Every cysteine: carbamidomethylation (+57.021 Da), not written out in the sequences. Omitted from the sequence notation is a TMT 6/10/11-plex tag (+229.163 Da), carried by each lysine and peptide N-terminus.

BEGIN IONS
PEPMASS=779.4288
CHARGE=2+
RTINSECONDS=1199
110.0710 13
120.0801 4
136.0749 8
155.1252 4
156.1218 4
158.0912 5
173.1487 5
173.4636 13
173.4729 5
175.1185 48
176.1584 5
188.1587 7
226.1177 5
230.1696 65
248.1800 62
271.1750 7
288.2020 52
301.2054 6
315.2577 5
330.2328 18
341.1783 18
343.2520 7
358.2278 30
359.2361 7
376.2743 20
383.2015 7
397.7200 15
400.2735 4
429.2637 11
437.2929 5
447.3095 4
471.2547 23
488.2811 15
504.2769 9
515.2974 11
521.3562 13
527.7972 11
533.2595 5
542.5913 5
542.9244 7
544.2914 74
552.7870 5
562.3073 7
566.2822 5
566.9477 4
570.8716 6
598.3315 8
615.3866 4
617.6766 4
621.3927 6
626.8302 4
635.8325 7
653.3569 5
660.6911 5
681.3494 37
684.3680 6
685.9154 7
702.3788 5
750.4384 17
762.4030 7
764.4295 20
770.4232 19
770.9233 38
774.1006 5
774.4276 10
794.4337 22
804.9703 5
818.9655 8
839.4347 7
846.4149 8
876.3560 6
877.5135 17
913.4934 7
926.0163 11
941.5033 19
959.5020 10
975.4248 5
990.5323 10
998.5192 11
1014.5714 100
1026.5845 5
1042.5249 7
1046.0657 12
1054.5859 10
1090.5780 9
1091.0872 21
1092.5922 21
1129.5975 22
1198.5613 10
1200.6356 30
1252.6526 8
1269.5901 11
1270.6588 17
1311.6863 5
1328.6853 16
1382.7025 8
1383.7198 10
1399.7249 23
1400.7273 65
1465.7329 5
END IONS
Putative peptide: QADHIFISEIR [0.99]
Intensity explained: 54% | Bond coverage: 9 of 10 | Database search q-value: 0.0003 | Precursor neutral mass: 1556.843 Da
Peak labels:
m/z 175.1185: y1+
m/z 288.2020: y2+
m/z 504.2769: y4+
m/z 764.4295: y6+
m/z 877.5135: y7+
m/z 1014.5714: y8+
m/z 1129.5975: y9+
m/z 1200.6356: y10+
m/z 358.2278: b1+
m/z 429.2637: b2+
m/z 544.2914: b3+
m/z 681.3494: b4+
m/z 794.4337: b5+
m/z 397.7200: b5++
m/z 941.5033: b6+
m/z 471.2547: b6++
m/z 1054.5859: b7+
m/z 527.7972: b7++
m/z 1270.6588: b9+
m/z 635.8325: b9++
m/z 158.0912: y1-NH3+
m/z 271.1750: y2-NH3+
m/z 562.3073: b8-H2O++
m/z 1252.6526: b9-H2O+
m/z 626.8302: b9-H2O++
m/z 330.2328: a1+
m/z 653.3569: a4+
m/z 1026.5845: a7+
m/z 770.4232: precursor-H2O++
m/z 770.9233: precursor-NH3++
m/z 110.0710: H immonium
m/z 120.0801: F immonium
m/z 230.1696: whole tag

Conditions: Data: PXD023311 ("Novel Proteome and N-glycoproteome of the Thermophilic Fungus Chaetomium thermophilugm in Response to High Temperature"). The specimen is from Thermochaetoides thermophila. Sample details: strain: CGMCC 3.17990; material: mycelium; medium: CCM medium; time: 3 days growth; temperature: 30, 50 and 55 °C mixed in one TMT set; fraction: 17. Proteolysis: trypsin. The fragmentation method was HCD, and the measurements were made on Q Exactive Plus.